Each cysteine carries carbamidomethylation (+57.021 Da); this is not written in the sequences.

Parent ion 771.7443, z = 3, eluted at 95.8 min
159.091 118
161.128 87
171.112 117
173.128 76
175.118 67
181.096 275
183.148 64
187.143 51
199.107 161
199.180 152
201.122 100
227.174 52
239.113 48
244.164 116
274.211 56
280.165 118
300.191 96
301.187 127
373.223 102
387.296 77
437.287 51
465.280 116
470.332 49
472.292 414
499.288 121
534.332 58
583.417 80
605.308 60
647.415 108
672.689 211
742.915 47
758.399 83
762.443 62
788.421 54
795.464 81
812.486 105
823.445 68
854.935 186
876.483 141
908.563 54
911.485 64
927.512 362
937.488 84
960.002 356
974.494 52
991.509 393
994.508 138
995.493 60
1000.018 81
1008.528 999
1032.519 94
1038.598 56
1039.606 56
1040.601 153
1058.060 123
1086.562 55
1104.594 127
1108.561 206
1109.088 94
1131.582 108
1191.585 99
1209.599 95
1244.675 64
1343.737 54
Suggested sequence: PTVPPLPFREEVYTSSQPLR, 90%
Matched intensity: 34%; Backbone bonds with an ion: 7 of 19; From protein: Fatty-acid amide hydrolase 1 (FAAH, O00519); Residues: 307-326; Protein's organism: Homo sapiens; Observed mass: 2312.211 Da; Specificity: one end was not made by the enzyme
What each peak is:
171.112: a2
175.118: y1
181.096: b2-H2O
199.107: b2
280.165: b3-H2O
672.689: y17^3
788.421: y7
854.935: y14^2
911.485: y15^2
960.002: y16^2
1000.018: y17-NH3^2
1008.528: y17^2
1058.060: y18^2

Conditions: In terms of species, the sample is from Homo sapiens. Recorded for this sample: material: retinal pigment epithelium, organelle-enriched fraction; clinical group: no AMD (Minnesota Grading System stage 1). The protease used was trypsin. Instrument for these spectra: Orbitrap Fusion Lumos.